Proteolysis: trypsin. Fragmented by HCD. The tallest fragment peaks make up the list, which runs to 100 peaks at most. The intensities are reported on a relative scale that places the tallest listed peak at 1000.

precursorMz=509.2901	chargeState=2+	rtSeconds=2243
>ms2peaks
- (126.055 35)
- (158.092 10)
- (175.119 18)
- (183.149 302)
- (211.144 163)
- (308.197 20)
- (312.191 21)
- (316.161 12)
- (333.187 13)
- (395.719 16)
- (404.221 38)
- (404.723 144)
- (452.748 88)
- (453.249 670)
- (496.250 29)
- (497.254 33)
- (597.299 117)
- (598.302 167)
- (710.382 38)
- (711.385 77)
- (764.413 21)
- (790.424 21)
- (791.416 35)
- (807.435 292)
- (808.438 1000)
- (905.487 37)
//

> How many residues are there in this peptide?
It contains 9 residues.

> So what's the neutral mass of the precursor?
With 1.00728 as the proton mass, (m/z − 1.00728) × 2 = 1016.566 Da.

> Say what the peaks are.
175.12	y1 +R
333.19	y3 +TG
496.25	y4 +Y
597.30	y5 +T
710.38	y6 +I
807.44	y7 +P
404.22	y7 2+
452.75	y8 2+ +P
211.14	b2 +LP
308.20	b3 +P
158.09	y1-NH3
316.16	y3-NH3
183.15	a2
312.19	internal PIT

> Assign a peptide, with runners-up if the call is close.
LPPITYTGR
Estimated confidence: 99%

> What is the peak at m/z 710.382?
At m/z 710.382: y6, corresponding to the last 6 residues (ITYTGR), charge 1+.